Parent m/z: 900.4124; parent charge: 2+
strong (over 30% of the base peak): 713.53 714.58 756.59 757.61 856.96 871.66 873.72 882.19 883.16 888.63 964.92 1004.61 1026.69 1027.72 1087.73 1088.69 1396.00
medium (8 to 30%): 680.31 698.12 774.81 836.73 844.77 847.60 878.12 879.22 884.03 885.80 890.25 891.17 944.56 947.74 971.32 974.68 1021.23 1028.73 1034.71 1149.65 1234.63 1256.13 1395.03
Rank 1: (ac)-M(ox)ESPATVEAIFEDFR
Reliability: very likely, 90%
Mods: acetylation on the N-terminus and oxidation on M1; Formula: C79H118N18O28S; Monoisotopic mass: 1798.8084 Da; Explained intensity: 28%; Bonds covered: 5 of 14; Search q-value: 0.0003
Assigned peaks: y5 = 713.53, y8 = 1026.69, y12 = 1395.03, y12²⁺ = 698.12, b9 = 974.68, b10 = 1087.73, b11 = 1234.63, y8 iso1 = 1027.72, b10 iso1 = 1088.69

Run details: The material is from Selaginella moellendorffii. Recorded for this sample: run type: fraction series; material: green tissue; extract: native protein extract, size exclusion chromatography; fraction: SEC fraction 04. The enzyme used for digestion was trypsin. Acquisition instrument: Orbitrap Fusion Lumos. Fragment m/z values are accurate only to about 0.5.